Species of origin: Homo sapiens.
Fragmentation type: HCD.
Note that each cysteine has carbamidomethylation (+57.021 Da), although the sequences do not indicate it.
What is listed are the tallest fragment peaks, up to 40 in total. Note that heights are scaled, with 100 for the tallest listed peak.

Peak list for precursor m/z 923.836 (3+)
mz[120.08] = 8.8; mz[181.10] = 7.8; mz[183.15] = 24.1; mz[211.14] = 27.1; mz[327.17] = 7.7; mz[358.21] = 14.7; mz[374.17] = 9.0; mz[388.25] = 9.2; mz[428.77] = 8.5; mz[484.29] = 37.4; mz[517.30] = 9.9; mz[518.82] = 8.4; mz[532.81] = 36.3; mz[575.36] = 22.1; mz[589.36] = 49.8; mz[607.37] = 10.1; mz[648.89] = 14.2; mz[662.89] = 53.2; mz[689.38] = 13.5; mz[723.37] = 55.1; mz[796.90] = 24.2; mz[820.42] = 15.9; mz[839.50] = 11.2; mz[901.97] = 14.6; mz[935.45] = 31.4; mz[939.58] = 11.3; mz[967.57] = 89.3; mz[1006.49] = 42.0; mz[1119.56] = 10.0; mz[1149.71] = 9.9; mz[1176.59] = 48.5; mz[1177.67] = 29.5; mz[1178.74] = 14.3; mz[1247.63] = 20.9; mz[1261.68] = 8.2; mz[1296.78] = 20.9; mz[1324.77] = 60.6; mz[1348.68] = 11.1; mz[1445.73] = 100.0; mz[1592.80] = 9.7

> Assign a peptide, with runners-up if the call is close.
RKLPVSSAQPLFPTAGLADMTAELQK, 99%

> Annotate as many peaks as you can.
Imm-F = 120.08, int LP-CO = 183.15, int LP = 211.14, int PTAG = 327.17, int PLF = 358.21, int SSAQ = 374.17, y(3) = 388.25, b(9)^2 = 484.29, y(4) = 517.30, b(10)^2 = 532.81, b(11)^2 = 589.36, b(12)^2 = 662.89, y(6) = 689.38, y(14)^2 = 723.37, y(15)^2 = 796.90, y(7) = 820.42, b(8) = 839.50, y(17)^2 = 901.97, y(8) = 935.45, a(9) = 939.58, b(9) = 967.57, y(9) = 1006.49, y(10) = 1119.56, y(11) = 1176.59, y(12) = 1247.63, a(12) = 1296.78, b(12) = 1324.77, y(13) = 1348.68, y(14) = 1445.73, y(15) = 1592.80